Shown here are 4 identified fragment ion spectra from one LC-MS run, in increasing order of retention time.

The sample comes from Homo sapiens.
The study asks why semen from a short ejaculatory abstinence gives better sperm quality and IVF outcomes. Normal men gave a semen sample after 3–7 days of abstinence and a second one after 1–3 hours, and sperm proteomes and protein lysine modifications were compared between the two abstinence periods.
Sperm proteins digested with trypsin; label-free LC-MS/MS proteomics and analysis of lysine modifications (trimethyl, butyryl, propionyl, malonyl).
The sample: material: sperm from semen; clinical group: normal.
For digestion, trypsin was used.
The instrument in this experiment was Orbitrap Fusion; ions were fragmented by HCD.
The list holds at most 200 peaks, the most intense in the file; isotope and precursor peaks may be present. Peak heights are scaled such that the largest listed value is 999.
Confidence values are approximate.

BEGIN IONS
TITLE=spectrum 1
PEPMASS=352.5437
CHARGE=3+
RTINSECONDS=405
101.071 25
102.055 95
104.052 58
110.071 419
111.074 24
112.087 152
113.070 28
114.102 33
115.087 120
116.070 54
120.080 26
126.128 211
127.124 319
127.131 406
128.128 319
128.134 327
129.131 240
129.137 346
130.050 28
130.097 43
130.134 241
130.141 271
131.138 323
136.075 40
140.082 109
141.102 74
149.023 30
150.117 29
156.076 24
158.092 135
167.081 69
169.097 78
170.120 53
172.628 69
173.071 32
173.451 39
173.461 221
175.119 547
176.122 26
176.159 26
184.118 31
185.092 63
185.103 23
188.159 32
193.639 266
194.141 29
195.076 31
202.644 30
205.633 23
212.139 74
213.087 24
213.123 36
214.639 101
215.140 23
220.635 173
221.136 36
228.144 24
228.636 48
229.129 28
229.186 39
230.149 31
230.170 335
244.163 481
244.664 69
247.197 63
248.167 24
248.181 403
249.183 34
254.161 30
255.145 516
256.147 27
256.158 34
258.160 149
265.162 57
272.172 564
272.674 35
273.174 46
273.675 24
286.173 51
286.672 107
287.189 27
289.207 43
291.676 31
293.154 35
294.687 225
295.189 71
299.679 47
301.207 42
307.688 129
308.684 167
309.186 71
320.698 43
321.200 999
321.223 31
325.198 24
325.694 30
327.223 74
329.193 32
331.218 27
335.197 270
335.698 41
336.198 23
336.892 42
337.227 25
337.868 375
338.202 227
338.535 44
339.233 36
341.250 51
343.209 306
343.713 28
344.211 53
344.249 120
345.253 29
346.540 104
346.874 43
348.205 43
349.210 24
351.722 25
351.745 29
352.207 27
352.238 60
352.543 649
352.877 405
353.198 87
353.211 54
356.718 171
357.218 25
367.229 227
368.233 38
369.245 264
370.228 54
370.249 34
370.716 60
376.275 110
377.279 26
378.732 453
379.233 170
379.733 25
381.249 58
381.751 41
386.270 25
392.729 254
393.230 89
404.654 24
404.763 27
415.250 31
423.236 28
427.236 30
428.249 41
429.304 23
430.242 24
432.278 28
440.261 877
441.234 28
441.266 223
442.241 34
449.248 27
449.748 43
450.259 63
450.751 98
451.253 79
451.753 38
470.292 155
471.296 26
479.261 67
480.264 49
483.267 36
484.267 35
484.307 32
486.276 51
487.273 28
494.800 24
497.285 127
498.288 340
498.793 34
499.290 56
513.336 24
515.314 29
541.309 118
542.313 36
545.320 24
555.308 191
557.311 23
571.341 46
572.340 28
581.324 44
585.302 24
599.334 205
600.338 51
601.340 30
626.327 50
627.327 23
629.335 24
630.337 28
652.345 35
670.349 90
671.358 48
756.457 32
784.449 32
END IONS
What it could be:
1. [+229.1629]-RETPAPR, probability 99%
Modifications: a TMT 6/10/11-plex tag on the N-terminus
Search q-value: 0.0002
Peak annotations: 175.119 [y1 +R], 272.172 [y2 +P], 343.209 [y3 +A], 440.261 [y4 +P], 220.635 [y4++], 541.309 [y5 +T], 670.349 [y6 +E], 386.270 [b1 +[+229.1629]-R], 193.639 [b1++], 515.314 [b2 +E], 258.160 [b2++], 308.684 [b3++ +T], 784.449 [b5 +PA], 392.729 [b5++], 158.092 [y1-NH3], 254.161 [y2-H2O], 255.145 [y2-NH3], 325.198 [y3-H2O], 423.236 [y4-NH3], 652.345 [y6-H2O], 498.288 [b2-NH3], 599.334 [b3-NH3], 299.679 [b3-H2O++], 348.205 [b4-H2O++], 756.457 [a5], 346.540 [precursor-H2O+++], 352.543 [precursor+++], 102.055 [imm. E], 112.087 [imm. R-NH3], 230.170 [cleaved tag], 126.128 [reporter ion], 127.124 [reporter ion], 127.131 [reporter ion], 128.128 [reporter ion], 128.134 [reporter ion], 129.131 [reporter ion], 129.137 [reporter ion], 130.134 [reporter ion], 130.141 [reporter ion], 131.138 [reporter ion], 176.122 [y1 13C], 194.141 [b1++ 13C], 221.136 [y4++ 13C], 256.147 [y2-NH3 13C], 273.174 [y2 13C], 309.186 [b3++ 13C], 344.211 [y3 13C], 346.874 [precursor-H2O+++ 13C], 352.877 [precursor+++ 13C], 353.211 [precursor+++ 13C2], 393.230 [b5++ 13C], 441.266 [y4 13C], 499.290 [b2-NH3 13C], 542.313 [y5 13C], 600.338 [b3-NH3 13C], 601.340 [b3-NH3 13C2], 671.358 [y6 13C]

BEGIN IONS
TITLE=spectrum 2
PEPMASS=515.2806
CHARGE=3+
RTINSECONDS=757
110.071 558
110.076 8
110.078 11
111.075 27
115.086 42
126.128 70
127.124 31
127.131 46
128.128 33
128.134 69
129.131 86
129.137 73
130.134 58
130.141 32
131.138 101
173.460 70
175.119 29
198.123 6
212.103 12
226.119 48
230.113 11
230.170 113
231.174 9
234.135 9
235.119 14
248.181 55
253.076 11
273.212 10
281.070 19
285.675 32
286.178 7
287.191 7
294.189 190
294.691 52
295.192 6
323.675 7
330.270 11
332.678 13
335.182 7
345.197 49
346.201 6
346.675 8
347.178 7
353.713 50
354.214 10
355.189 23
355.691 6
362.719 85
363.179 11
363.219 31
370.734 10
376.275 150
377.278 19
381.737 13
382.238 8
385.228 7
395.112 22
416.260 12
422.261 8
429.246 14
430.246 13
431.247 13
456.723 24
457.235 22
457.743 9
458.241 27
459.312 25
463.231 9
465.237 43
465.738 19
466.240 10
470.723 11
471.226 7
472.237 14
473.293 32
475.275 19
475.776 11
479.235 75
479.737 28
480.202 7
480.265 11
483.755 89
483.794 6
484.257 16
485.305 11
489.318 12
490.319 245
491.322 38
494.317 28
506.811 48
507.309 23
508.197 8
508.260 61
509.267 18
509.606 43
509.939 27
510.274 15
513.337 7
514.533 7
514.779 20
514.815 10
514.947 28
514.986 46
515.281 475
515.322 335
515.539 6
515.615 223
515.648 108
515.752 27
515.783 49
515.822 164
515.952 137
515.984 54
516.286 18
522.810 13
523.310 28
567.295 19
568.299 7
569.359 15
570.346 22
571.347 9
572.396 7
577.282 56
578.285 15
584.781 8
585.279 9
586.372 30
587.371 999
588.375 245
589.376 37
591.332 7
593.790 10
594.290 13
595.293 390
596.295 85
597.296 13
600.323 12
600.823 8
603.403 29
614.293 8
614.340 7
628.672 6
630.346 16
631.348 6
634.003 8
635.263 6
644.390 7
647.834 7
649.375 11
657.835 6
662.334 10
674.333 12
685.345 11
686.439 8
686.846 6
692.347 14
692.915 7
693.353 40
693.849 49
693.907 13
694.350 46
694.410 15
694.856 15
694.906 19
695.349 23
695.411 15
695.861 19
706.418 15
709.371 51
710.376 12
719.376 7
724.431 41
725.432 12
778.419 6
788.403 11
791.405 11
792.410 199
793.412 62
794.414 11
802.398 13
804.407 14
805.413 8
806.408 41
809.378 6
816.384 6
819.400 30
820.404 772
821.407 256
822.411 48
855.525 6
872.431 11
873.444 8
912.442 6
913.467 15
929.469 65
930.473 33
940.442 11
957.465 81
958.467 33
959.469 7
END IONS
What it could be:
1. [+229.1629]-DYSPQHPNK[+229.1629], probability 99%
Modifications: a TMT 6/10/11-plex tag on the N-terminus and a TMT 6/10/11-plex tag on K9
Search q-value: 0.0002
Peak annotations: 376.275 [y1 +K[+229.1629]], 490.319 [y2 +N], 587.371 [y3 +P], 294.189 [y3++], 724.431 [y4 +H], 362.719 [y4++], 475.275 [y6++ +PQ], 600.323 [y8++ +YS], 345.197 [b1 +[+229.1629]-D], 508.260 [b2 +Y], 595.293 [b3 +S], 692.347 [b4 +P], 820.404 [b5 +Q], 957.465 [b6 +H], 479.235 [b6++], 584.781 [b8++ +PN], 473.293 [y2-NH3], 569.359 [y3-H2O], 570.346 [y3-NH3], 285.675 [y3-NH3++], 706.418 [y4-H2O], 577.282 [b3-H2O], 674.333 [b4-H2O], 802.398 [b5-H2O], 940.442 [b6-NH3], 470.723 [b6-NH3++], 480.265 [a2], 567.295 [a3], 792.410 [a5], 929.469 [a6], 509.606 [precursor-NH3+++], 515.281 [precursor+++], 198.123 [internal-PQ-CO], 212.103 [internal-PN], 226.119 [internal-PQ], 235.119 [internal-HP], 363.179 [internal-PQH], 110.071 [imm. H], 230.170 [cleaved tag], 126.128 [reporter ion], 127.124 [reporter ion], 127.131 [reporter ion], 128.128 [reporter ion], 128.134 [reporter ion], 129.131 [reporter ion], 129.137 [reporter ion], 130.134 [reporter ion], 130.141 [reporter ion], 131.138 [reporter ion], 111.075 [imm. H 13C], 231.174 [cleaved tag 13C], 286.178 [y3-NH3++ 13C], 294.691 [y3++ 13C], 295.192 [y3++ 13C2], 346.201 [b1 13C], 363.219 [y4++ 13C], 377.278 [y1 13C], 471.226 [b6-NH3++ 13C], 475.776 [y6++ 13C], 479.737 [b6++ 13C], 491.322 [y2 13C], 509.267 [b2 13C], 509.939 [precursor-NH3+++ 13C], 510.274 [precursor-NH3+++ 13C2], 515.615 [precursor+++ 13C], 568.299 [a3 13C], 571.347 [y3-NH3 13C], 578.285 [b3-H2O 13C], 585.279 [b8++ 13C], 588.375 [y3 13C], 589.376 [y3 13C2], 596.295 [b3 13C], 597.296 [b3 13C2], 600.823 [y8++ 13C], 725.432 [y4 13C], 793.412 [a5 13C], 794.414 [a5 13C2], 821.407 [b5 13C], 822.411 [b5 13C2], 930.473 [a6 13C], 958.467 [b6 13C], 959.469 [b6 13C2]

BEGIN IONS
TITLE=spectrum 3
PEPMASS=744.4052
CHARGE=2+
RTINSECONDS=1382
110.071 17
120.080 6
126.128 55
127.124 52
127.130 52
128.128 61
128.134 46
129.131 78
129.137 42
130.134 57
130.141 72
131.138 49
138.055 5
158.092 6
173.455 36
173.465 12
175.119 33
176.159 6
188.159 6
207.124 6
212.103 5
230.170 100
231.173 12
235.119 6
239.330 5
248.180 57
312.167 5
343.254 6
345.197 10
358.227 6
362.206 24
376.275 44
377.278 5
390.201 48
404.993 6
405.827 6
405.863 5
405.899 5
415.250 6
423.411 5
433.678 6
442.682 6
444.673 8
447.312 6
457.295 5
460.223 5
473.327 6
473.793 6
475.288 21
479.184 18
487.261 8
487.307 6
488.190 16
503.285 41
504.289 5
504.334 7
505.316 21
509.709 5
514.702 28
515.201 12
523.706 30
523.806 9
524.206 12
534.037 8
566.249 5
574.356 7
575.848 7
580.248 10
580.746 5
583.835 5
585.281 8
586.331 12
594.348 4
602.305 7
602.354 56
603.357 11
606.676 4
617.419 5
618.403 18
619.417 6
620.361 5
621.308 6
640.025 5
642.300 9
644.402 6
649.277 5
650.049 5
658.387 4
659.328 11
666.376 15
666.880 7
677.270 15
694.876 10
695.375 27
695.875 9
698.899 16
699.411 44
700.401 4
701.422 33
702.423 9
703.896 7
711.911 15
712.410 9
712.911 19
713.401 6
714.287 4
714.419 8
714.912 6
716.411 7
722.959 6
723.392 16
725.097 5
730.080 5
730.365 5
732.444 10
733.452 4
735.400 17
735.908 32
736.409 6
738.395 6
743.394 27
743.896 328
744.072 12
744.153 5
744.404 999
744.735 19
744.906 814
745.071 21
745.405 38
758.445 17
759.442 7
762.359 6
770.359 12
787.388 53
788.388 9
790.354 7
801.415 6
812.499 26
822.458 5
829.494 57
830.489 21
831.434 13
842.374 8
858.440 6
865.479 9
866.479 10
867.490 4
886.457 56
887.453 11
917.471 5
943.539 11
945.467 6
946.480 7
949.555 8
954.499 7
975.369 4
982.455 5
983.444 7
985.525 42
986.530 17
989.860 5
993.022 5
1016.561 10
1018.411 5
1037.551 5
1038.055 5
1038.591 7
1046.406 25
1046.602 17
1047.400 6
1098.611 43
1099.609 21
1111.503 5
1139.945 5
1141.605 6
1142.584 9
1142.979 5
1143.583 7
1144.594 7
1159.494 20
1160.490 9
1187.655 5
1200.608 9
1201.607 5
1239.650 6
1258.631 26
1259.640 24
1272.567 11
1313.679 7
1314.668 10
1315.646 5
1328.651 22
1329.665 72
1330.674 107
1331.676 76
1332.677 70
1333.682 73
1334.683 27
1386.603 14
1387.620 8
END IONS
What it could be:
1. [+229.1629]-C[+57.0215]LVVGAGPC[+57.0215]GLR, probability 99%
Modifications: a TMT 6/10/11-plex tag on the N-terminus, carbamidomethylation on C1 and carbamidomethylation on C9
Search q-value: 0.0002
Peak annotations: 175.119 [y1 +R], 602.305 [y5], 659.328 [y6 +G], 730.365 [y7 +A], 787.388 [y8 +G], 886.457 [y9 +V], 985.525 [y10 +V], 1098.611 [y11 +L], 390.201 [b1 +[+229.1629]-C[+57.0215]], 503.285 [b2 +L], 602.354 [b3 +V], 701.422 [b4 +V], 758.445 [b5 +G], 1200.608 [b10], 158.092 [y1-NH3], 585.281 [y5-NH3], 642.300 [y6-NH3], 770.359 [y8-NH3], 362.206 [a1], 475.288 [a2], 574.356 [a3], 735.400 [precursor-H2O++], 744.404 [precursor++], 230.170 [cleaved tag], 126.128 [reporter ion], 127.124 [reporter ion], 127.130 [reporter ion], 128.128 [reporter ion], 128.134 [reporter ion], 129.131 [reporter ion], 129.137 [reporter ion], 130.134 [reporter ion], 130.141 [reporter ion], 131.138 [reporter ion], 231.173 [cleaved tag 13C], 504.289 [b2 13C], 603.357 [b3 13C], 702.423 [b4 13C], 744.906 [precursor++ 13C], 745.405 [precursor++ 13C2], 759.442 [b5 13C], 788.388 [y8 13C], 887.453 [y9 13C], 986.530 [y10 13C], 1099.609 [y11 13C], 1201.607 [b10 13C]

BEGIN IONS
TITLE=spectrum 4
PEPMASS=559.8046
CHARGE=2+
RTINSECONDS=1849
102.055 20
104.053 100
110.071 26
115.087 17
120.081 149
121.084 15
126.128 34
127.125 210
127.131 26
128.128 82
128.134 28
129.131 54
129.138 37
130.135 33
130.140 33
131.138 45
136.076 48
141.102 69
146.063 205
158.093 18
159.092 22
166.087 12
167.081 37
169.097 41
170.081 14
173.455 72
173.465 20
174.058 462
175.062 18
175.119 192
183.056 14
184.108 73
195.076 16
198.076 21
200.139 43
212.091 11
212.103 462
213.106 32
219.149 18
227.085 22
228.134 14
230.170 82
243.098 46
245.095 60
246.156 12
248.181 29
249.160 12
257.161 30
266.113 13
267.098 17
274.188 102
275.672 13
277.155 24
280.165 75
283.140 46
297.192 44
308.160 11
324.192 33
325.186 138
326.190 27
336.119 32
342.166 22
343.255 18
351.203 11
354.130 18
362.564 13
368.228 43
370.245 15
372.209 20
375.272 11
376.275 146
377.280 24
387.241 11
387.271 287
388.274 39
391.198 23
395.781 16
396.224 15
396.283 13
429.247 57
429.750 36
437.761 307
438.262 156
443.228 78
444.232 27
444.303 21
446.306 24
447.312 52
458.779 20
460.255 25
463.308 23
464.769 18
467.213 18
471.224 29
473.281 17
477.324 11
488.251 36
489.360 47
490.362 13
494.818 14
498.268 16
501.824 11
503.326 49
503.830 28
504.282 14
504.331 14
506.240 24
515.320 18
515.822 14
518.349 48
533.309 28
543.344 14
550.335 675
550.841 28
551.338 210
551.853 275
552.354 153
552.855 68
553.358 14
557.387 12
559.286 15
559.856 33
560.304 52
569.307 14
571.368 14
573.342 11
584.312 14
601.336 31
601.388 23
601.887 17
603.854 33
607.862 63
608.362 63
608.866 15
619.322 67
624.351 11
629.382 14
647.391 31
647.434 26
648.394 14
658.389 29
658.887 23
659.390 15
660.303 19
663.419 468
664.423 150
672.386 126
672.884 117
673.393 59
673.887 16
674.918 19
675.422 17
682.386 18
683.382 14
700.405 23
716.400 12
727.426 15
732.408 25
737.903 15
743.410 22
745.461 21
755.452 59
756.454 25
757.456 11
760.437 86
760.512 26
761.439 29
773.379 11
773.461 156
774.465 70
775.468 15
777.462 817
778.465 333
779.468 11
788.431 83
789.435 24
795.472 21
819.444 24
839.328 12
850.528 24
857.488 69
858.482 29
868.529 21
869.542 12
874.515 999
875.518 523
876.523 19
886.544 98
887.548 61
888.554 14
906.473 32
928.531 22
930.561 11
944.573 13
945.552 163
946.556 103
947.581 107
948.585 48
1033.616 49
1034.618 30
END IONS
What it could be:
1. [+42.0106]-MAPNIYLVR, probability 99%
Modifications: acetylation on the N-terminus
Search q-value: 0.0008
Peak annotations: 175.119 [y1 +R], 274.188 [y2 +V], 387.271 [y3 +L], 550.335 [y4 +Y], 275.672 [y4++], 663.419 [y5 +I], 777.462 [y6 +N], 874.515 [y7 +P], 437.761 [y7++], 945.552 [y8 +A], 473.281 [y8++], 174.058 [b1 +[+42.0106]-M], 245.095 [b2 +A], 158.093 [y1-NH3], 257.161 [y2-NH3], 370.245 [y3-NH3], 533.309 [y4-NH3], 760.437 [y6-NH3], 857.488 [y7-NH3], 429.247 [y7-NH3++], 928.531 [y8-NH3], 464.769 [y8-NH3++], 227.085 [b2-H2O], 146.063 [a1], 141.102 [internal-AP-CO], 169.097 [internal-AP], 184.108 [internal-PN-CO], 200.139 [internal-NI-CO], 212.103 [internal-PN], 228.134 [internal-NI], 249.160 [internal-IY-CO], 277.155 [internal-IY], 283.140 [internal-APN], 325.186 [internal-PNI], 391.198 [internal-NIY], 396.224 [internal-APNI], 488.251 [internal-PNIY], 504.282 [internal-NIYL], 601.336 [internal-PNIYL], 700.405 [internal-PNIYLV], 104.053 [imm. M], 136.076 [imm. Y], 126.128 [reporter ion], 127.125 [reporter ion], 127.131 [reporter ion], 128.128 [reporter ion], 128.134 [reporter ion], 129.131 [reporter ion], 129.138 [reporter ion], 130.135 [reporter ion], 130.140 [reporter ion], 131.138 [reporter ion], 175.062 [b1 13C], 213.106 [internal-PN 13C], 326.190 [internal-PNI 13C], 388.274 [y3 13C], 429.750 [y7-NH3++ 13C], 438.262 [y7++ 13C], 551.338 [y4 13C], 664.423 [y5 13C], 761.439 [y6-NH3 13C], 778.465 [y6 13C], 779.468 [y6 13C2], 875.518 [y7 13C], 876.523 [y7 13C2], 946.556 [y8 13C]